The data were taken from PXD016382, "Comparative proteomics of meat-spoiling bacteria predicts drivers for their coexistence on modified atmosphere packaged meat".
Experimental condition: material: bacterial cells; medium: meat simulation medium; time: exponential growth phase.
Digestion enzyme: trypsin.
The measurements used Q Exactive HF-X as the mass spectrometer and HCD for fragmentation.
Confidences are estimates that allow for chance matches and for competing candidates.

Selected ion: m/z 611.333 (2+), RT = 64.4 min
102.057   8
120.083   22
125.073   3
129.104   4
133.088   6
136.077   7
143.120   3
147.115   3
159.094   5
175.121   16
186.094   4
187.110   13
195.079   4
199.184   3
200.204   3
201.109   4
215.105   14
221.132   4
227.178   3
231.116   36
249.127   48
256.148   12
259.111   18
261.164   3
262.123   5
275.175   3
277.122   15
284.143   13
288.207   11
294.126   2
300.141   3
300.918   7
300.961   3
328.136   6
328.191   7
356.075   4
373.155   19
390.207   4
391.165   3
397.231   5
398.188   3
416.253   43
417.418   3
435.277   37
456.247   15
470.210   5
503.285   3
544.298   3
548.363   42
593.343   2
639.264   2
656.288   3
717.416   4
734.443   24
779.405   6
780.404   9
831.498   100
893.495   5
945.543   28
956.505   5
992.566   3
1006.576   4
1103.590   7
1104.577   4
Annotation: 175.121 is y1 +R | 288.207 is y2 +L | 435.277 is y3 +F | 548.363 is y4 +L | 734.443 is y5 +W | 831.498 is y6 +P | 416.253 is y6^2 | 945.543 is y7 +N | 277.122 is b2 +EF | 391.165 is b3 +N | 717.416 is y5-NH3 | 259.111 is b2-H2O | 373.155 is b3-H2O | 470.210 is b4-H2O | 656.288 is b5-H2O | 102.057 is a1 | 249.127 is a2 | 256.148 is internal-PW-CO | 261.164 is internal-LF | 262.123 is internal-FN | 284.143 is internal-PW | 397.231 is internal-PWL | 398.188 is internal-NPW | 544.298 is internal-PWLF | 120.083 is imm(F) | 159.094 is imm(W)
Call: EFNPWLFLR
Est. probability: 99%
Modifications: none; Chemical formula: C61H84N14O13; Calculated mass: 1220.6342 Da; Intensity explained: 69%; Bonds covered: 7 of 8; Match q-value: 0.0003; Neutral mass: 1220.651 Da